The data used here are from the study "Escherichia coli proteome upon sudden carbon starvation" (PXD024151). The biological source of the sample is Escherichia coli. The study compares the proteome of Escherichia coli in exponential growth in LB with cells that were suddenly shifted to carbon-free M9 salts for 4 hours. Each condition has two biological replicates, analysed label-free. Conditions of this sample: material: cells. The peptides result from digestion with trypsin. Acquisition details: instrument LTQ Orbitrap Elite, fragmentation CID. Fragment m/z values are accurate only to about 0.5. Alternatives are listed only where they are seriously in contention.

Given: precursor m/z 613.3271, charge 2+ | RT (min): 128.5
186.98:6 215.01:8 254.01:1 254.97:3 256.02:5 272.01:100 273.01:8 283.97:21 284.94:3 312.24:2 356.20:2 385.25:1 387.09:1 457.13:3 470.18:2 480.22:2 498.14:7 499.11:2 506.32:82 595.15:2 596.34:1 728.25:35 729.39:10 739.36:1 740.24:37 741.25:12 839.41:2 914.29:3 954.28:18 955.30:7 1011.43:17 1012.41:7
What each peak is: 186.98 a2, 215.01 b2, 254.01 y2-H2O, 254.97 y2-NH3, 272.01 y2, 283.97 a3, 312.24 b3, 387.09 y3, 470.18 a4, 480.22 b4-H2O, 498.14 b4, 499.11 b4 iso1, 506.32 y8 2+, 595.15 b5, 728.25 y6, 729.39 y6 iso1, 839.41 b7, 914.29 y7, 954.28 b8, 955.30 b8 iso1, 1011.43 y8, 1012.41 y8 iso1
Likeliest peptide: TLPWPMLDPR
Confidence: 99%
Not ruled out: none
Modifications: none; Calculated mass: 1224.6325 Da; Mass error: +5.8 ppm; Explained intensity: 82%; Source protein: tRNA (cytidine/uridine-2'-O-)-methyltransferase TrmJ (trmJ, Q8XA83); Organism: Escherichia coli; Neutral mass: 1224.640 Da; Residues the ladder does not order: T1-L2, M6-L7, P9-R10